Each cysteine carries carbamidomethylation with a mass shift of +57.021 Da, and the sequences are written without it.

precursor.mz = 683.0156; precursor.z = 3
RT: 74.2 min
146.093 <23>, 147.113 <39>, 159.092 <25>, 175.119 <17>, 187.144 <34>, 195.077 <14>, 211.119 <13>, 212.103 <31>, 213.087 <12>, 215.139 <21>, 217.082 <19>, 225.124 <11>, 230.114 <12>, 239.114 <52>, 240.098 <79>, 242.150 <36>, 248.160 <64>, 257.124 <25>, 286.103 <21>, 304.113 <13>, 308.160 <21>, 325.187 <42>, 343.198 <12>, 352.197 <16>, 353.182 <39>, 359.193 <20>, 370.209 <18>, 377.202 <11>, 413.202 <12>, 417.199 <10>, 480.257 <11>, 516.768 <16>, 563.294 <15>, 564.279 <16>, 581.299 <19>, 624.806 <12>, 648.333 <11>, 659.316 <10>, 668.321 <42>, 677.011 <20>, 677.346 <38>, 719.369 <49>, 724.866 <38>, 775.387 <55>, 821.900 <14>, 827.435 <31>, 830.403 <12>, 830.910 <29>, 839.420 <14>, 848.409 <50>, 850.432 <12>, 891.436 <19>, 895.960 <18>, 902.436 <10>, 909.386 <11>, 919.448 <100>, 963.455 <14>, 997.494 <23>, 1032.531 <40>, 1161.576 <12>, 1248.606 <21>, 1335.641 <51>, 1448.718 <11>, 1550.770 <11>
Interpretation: QQLQTLSSELAEARDETK
Estimated confidence: high
Chemical formula: C84H143N25O34
Calculated monoisotopic mass: 2046.0229 Da
Error: +1.0 ppm
Backbone bonds with an ion: 15 of 17
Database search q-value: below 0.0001
Protein match: FERM domain-containing protein (LOC127378892, A0A8C4ILA5)
Location: 530-547
Protein's organism: Dicentrarchus labrax
Interpreted peaks: y1 at 147.11 | y2 at 248.16 | y3 at 377.20 | y5 at 648.33 | y6 at 719.37 | y7 at 848.41 | y8 at 919.45 | y9 at 1032.53 | y9++ at 516.77 | y10 at 1161.58 | y11 at 1248.61 | y11++ at 624.81 | y12 at 1335.64 | y12++ at 668.32 | y13 at 1448.72 | y13++ at 724.87 | y14++ at 775.39 | y15++ at 839.42 | y16++ at 895.96 | b2 at 257.12 | b3 at 370.21 | y3-H2O at 359.19 | y7-H2O at 830.40 | y12-H2O++ at 659.32 | y15-NH3++ at 830.91 | b2-H2O at 239.11 | b2-NH3 at 240.10 | b3-H2O at 352.20 | b3-NH3 at 353.18 | b4-H2O at 480.26 | b9-H2O at 997.49 | b16-H2O++ at 891.44 | precursor-H2O+++ at 677.01 | precursor-NH3+++ at 677.35 | internal TL-CO at 187.14 | internal QT-H2O at 212.10 | internal TL at 215.14 | internal SE at 217.08 | internal QT at 230.11 | internal QL at 242.15 | internal SSE-H2O at 286.10 | internal SSE at 304.11 | internal LQT-H2O at 325.19 | internal LQT at 343.20 | internal LSSE at 417.20

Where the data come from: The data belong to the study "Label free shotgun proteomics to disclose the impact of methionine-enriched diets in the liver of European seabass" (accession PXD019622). Source species: Dicentrarchus labrax. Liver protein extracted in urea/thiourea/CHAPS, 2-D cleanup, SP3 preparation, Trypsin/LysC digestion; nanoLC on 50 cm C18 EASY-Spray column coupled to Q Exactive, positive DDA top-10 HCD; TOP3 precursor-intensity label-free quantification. Sample conditions: material: liver; time: 85 days of feeding. Enzyme used for proteolysis: trypsin. MS used: Q Exactive.